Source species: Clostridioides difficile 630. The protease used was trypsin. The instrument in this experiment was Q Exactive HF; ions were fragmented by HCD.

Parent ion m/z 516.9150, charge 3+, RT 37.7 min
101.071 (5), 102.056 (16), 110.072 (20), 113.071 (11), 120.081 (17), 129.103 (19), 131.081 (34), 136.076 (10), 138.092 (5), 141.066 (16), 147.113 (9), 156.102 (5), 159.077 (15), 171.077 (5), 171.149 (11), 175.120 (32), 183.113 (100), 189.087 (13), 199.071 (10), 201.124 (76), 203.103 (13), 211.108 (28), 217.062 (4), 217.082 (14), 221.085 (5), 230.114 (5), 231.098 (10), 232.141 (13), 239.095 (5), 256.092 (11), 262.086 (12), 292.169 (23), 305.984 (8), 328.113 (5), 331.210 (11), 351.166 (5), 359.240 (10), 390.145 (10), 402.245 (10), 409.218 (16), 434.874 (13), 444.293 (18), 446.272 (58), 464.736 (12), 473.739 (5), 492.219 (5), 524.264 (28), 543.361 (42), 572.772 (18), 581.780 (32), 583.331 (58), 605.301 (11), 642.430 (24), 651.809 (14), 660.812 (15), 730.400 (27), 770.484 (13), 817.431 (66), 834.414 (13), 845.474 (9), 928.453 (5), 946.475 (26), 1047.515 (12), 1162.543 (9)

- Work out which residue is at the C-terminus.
  Arginine, written R.

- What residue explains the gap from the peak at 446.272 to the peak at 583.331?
  Delta = 137.059; match: histidine (H) (residue mass 137.059).

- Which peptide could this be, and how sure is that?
  EVGTDTESFHSALR
Confidence: confident

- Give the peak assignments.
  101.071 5 ?
102.056 16 a1
110.072 20 imm(H)
113.071 11 ?
120.081 17 imm(F)
129.103 19 ?
131.081 34 int GT-28
136.076 10 ?
138.092 5 ?
141.066 16 int GT-18
147.113 9 ?
156.102 5 ?
159.077 15 int GT
171.077 5 ?
171.149 11 ?
175.120 32 y1
183.113 100 ?
189.087 13 int TD-28
199.071 10 int TD-18
201.124 76 a2
203.103 13 int TE-28
211.108 28 b2-18
217.062 4 ?
217.082 14 int TD
221.085 5 ?
230.114 5 ?
231.098 10 int TE
232.141 13 ?
239.095 5 ?
256.092 11 ?
262.086 12 ?
292.169 23 y5^2
305.984 8 ?
328.113 5 ?
331.210 11 ?
351.166 5 ?
359.240 10 y3
390.145 10 ?
402.245 10 ?
409.218 16 y7^2
434.874 13 ?
444.293 18 ?
446.272 58 y4
464.736 12 y8-18^2
473.739 5 y8^2
492.219 5 ?
524.264 28 y9^2
543.361 42 ?
572.772 18 y10-18^2
581.780 32 y10^2
583.331 58 y5
605.301 11 ?
642.430 24 ?
651.809 14 y12-18^2
660.812 15 y12^2
730.400 27 y6
770.484 13 ?
817.431 66 y7
834.414 13 ?
845.474 9 ?
928.453 5 ?
946.475 26 y8
1047.515 12 y9
1162.543 9 y10
Further peaks fit a co-eluting peptide: M(+15.99)NQVVLVGR, 2+, precursor 516.29. Ions: y2 232.141, b2 262.086, y3 331.210, b3 390.145, y4 444.293, y5 543.361, y6 642.430, y7 770.484